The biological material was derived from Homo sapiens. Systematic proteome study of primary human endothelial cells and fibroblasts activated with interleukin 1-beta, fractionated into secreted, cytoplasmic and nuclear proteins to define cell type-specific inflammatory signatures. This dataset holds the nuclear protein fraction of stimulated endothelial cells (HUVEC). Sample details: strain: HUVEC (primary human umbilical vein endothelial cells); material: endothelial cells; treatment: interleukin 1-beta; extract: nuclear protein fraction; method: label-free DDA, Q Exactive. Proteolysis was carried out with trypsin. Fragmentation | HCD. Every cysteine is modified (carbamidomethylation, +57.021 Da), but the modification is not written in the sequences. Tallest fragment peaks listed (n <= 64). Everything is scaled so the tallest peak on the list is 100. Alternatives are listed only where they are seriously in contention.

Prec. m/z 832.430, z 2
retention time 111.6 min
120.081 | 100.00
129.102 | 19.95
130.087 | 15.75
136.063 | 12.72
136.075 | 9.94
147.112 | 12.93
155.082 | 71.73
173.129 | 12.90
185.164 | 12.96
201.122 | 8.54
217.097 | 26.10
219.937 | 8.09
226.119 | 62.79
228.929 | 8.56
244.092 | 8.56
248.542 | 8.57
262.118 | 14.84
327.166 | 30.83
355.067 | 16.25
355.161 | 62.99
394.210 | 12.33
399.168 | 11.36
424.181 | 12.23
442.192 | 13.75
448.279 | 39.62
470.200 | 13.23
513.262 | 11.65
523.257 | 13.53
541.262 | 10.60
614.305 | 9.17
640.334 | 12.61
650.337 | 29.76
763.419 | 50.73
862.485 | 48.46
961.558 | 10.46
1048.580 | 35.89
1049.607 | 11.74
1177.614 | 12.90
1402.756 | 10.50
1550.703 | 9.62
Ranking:
- FNPGAESVVLSN[Deamidated]STLK (0.99)
Molecular formula: C73H118N18O26; Monoisotopic mass: 1662.8465 Da; Share of listed intensity explained: 74%; Backbone bonds with an ion: 9 of 15; Source protein: Multimerin-1 (MMRN1, Q13201); Residues: 125-140; Organism: Homo sapiens; Measured neutral mass: 1662.845 Da
What each peak is: {"F immonium": 120.081, "y(1)-H2O+": 129.102, "y(1)-NH3+": 130.087, "y(1)+": 147.112, "int(PG)": 155.082, "int(LS-CO)": 173.129, "int(LS)": 201.122, "int(PGA)": 226.119, "b(2)+": 262.118, "int(PGAE)": 355.161, "b(4)-NH3+": 399.168, "int(PGAES)": 442.192, "y(4)+": 448.279, "b(5)-NH3+": 470.200, "int(PGAESV)": 541.262, "y(6)+": 650.337, "y(7)+": 763.419, "y(8)+": 862.485, "y(9)+": 961.558, "y(10)+": 1048.580, "y(11)+": 1177.614, "y(14)+": 1402.756}